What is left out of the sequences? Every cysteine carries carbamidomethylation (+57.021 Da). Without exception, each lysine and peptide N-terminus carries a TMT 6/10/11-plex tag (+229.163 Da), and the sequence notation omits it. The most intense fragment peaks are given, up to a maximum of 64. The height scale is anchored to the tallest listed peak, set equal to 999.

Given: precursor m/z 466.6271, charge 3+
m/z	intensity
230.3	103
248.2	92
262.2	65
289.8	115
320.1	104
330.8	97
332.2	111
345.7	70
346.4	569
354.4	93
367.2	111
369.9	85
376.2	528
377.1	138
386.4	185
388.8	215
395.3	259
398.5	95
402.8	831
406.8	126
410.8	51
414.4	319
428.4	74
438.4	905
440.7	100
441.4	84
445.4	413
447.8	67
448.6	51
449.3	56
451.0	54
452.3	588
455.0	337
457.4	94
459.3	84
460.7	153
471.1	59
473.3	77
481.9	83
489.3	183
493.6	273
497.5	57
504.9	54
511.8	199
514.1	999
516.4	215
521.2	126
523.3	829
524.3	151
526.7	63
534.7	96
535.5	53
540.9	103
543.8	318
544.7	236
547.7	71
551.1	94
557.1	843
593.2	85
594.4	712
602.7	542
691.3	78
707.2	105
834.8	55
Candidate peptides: {"HPNIIAFK": 0.99}
Modifications: only the fixed ones | Theoretical neutral mass: 1396.8597 Da | Mass error: -0.1 ppm | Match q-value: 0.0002 | Protein: Mitogen-activated protein kinase kinase kinase 13 (Map3k13, Q1HKZ5) | Protein's organism: Mus musculus
Assignments: 438.4 [b6²⁺] | 402.8 [b5²⁺] | 523.3 [y2] | 594.4 [y3] | 346.4 [b4²⁺] | 376.2 [y1] | 516.4 [y7²⁺] | 511.8 [b7²⁺] | 460.7 [parent-H2O³⁺] | 524.3 [y2 13C] | 377.1 [y1 13C] | 289.8 [b3²⁺] | 367.2 [b1] | 707.2 [y4] | 354.4 [y4²⁺] | 691.3 [b4] | 262.2 [y2²⁺] | 410.8 [y5²⁺]

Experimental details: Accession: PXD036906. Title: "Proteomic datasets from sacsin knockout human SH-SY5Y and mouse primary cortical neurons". The origin of the sample is Mus musculus. Proteins were proteolysed with trypsin. Precursors were fragmented using CID. Fragment m/z values are accurate only to about 0.5.